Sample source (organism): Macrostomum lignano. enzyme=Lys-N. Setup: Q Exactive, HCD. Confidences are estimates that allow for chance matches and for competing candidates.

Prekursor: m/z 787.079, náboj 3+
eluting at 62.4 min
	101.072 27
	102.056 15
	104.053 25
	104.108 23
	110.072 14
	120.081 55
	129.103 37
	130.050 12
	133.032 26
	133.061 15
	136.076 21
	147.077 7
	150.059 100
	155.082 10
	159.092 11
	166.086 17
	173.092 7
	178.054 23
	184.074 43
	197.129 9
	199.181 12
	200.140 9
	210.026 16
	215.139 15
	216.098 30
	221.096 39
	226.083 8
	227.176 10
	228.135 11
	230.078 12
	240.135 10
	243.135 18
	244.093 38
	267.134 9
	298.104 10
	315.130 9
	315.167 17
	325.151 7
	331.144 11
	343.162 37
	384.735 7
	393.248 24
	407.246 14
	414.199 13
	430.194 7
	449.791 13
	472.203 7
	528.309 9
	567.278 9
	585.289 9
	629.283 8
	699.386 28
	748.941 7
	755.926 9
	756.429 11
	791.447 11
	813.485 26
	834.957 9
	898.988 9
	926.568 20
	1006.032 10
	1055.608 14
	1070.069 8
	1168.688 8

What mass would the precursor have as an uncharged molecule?
Subtract 1.00728 from the m/z and multiply the result by 3: 2358.215 Da.

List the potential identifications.
KEKSNLLIEIDNLASQVDQAM [near certain, 99%]

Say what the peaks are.
101.072 is Imm-Q; 102.056 is Imm-E; 104.053 is Imm-M; 150.059 is y1; 221.096 is y2; 228.135 is b4-H2O²⁺; 240.135 is b2-H2O; 315.130 is int. DQA; 315.167 is int. SNL; 331.144 is y3-H2O; 343.162 is int. IDN; 407.246 is b7²⁺; 414.199 is int. DNLA; 430.194 is int. SQVD; 472.203 is int. EIDN; 528.309 is b9²⁺; 699.386 is b12²⁺; 755.926 is b13²⁺; 756.429 is b13²⁺ isotope; 791.447 is b14²⁺; 813.485 is b7; 834.957 is b15²⁺; 898.988 is b16²⁺; 926.568 is b8; 1006.032 is b18²⁺; 1055.608 is b9; 1070.069 is b19²⁺; 1168.688 is b10

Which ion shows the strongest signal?
m/z 150.059, ion y1, the last residue (M), charge 1+.

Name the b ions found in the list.
b7, b8, b9, b10, b12, b13, b14, b15, b16, b18 and b19.